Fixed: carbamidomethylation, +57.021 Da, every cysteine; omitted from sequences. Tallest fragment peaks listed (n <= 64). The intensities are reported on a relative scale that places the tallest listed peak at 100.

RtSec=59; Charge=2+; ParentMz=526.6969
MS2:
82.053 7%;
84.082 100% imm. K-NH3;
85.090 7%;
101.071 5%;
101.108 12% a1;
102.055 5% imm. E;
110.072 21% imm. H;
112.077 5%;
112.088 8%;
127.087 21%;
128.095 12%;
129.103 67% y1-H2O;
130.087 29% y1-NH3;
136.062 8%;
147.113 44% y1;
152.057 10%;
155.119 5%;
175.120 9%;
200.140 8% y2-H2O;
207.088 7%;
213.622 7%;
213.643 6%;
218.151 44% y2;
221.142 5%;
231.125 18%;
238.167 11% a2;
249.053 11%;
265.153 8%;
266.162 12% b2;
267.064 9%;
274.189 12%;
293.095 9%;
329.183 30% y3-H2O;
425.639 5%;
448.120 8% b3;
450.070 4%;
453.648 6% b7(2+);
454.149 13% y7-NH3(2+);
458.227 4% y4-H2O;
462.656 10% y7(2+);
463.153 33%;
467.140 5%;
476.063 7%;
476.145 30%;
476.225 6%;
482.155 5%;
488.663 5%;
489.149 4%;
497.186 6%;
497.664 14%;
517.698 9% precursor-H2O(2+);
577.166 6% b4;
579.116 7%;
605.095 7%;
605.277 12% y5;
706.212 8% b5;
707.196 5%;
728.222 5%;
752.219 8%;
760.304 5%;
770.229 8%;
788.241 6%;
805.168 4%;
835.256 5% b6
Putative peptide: KHEEEEAK plus an iron(III) ion in place of three protons (+52.911 Da), site not determined
How sure: 0.90
Protein match: Proteasome subunit alpha type-4 (PSMA4, P25789) | Position in protein: 239-246 | Organism: Homo sapiens

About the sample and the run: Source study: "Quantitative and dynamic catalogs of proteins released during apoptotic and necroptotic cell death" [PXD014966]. Sample: Homo sapiens. The sample: time: 7 h; method: label-free. The peptides come from proteins digested with trypsin. Ion dissociation was performed by HCD.